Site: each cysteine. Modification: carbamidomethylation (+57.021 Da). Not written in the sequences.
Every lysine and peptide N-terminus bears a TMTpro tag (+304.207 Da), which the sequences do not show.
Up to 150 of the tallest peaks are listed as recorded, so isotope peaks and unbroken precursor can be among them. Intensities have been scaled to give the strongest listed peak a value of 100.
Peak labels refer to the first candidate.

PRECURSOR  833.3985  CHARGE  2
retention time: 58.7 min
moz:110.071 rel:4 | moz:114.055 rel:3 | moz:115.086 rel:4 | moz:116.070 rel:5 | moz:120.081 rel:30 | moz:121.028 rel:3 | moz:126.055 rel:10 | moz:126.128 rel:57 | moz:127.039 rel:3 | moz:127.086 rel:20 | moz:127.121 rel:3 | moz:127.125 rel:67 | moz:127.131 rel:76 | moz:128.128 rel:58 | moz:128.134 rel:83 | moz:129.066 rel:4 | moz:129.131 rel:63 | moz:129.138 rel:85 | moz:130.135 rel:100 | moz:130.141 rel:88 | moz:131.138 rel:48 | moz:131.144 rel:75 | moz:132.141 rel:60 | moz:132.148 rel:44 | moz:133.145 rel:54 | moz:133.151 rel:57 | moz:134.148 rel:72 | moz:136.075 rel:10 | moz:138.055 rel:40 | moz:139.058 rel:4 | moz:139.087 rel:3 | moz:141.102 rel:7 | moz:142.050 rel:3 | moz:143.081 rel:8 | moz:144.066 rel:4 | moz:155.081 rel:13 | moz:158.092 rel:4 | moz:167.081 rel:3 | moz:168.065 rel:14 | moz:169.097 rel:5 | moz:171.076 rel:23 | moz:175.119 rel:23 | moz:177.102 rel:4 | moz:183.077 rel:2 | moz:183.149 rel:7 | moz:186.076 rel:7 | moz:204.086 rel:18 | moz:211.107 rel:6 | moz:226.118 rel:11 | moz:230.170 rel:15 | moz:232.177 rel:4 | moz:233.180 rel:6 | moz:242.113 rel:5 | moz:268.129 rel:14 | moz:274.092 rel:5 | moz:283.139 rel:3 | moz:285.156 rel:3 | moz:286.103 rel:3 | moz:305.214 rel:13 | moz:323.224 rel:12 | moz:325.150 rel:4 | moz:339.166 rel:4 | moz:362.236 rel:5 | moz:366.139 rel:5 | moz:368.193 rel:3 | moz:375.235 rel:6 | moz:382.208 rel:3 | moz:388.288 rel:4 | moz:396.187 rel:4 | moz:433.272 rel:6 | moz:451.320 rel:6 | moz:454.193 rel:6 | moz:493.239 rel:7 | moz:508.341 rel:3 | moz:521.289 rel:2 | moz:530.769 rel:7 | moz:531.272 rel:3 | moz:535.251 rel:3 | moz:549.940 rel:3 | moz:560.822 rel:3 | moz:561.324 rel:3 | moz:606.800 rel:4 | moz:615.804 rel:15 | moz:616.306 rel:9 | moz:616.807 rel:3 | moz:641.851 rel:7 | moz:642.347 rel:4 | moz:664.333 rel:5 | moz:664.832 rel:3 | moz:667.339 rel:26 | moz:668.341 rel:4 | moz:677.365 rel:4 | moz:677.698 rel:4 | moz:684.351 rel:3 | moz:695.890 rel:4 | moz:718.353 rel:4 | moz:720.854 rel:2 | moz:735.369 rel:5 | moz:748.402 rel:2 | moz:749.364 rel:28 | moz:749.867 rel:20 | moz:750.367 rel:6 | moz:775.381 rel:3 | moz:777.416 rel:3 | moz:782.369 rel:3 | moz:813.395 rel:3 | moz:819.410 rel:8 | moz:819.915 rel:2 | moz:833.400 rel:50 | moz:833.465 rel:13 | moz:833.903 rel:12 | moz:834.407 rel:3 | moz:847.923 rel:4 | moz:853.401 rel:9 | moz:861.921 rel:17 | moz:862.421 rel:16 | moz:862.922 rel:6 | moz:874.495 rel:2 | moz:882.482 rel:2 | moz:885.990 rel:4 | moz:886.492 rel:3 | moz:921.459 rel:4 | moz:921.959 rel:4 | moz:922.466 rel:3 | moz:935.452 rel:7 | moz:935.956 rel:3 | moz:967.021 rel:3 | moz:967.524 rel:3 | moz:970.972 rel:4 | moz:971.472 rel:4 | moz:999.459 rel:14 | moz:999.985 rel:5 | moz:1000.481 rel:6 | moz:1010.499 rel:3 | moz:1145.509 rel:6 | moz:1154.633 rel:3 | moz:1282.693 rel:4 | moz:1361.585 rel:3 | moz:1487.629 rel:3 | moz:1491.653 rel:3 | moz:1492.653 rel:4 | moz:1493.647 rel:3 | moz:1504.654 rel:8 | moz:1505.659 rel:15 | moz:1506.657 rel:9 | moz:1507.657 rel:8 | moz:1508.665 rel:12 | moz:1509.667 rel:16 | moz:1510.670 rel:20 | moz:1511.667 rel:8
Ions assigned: 126.128 reporter ion; 127.121 reporter ion; 127.125 reporter ion; 127.131 reporter ion; 128.128 reporter ion; 128.134 reporter ion; 129.131 reporter ion; 129.138 reporter ion; 130.135 reporter ion; 130.141 reporter ion; 131.138 reporter ion; 131.144 reporter ion; 132.141 reporter ion; 132.148 reporter ion; 133.145 reporter ion; 133.151 reporter ion; 134.148 reporter ion; 136.075 immonium Y; 158.092 y1-NH3+; 175.119 y1+; 305.214 tag ion; 375.235 y3+; 521.289 b2+; 667.339 y5+; 668.341 y5+ 13C; 684.351 b3+; 782.369 y6+; 813.395 b4+; 833.400 prec++; 833.903 prec++ 13C; 834.407 prec++ 13C2; 853.401 y7+; 999.459 b6+; 1145.509 y9+
Best hit: SEYQ(deam)ADYESLR
Est. probability: 99%
Molecular formula: C66[13C]7H109N15[15N]2O27
Precursor error: -1.8 ppm
Intensity explained: 62%
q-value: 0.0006
From protein: Apolipoprotein B-100 (APOB, P04114)
Protein's organism: Homo sapiens
Measured neutral mass: 1664.782 Da

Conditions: Sample from Homo sapiens. The protein sample was treated with trypsin for digestion. Fragmentation: HCD; instrument: Orbitrap Exploris 480.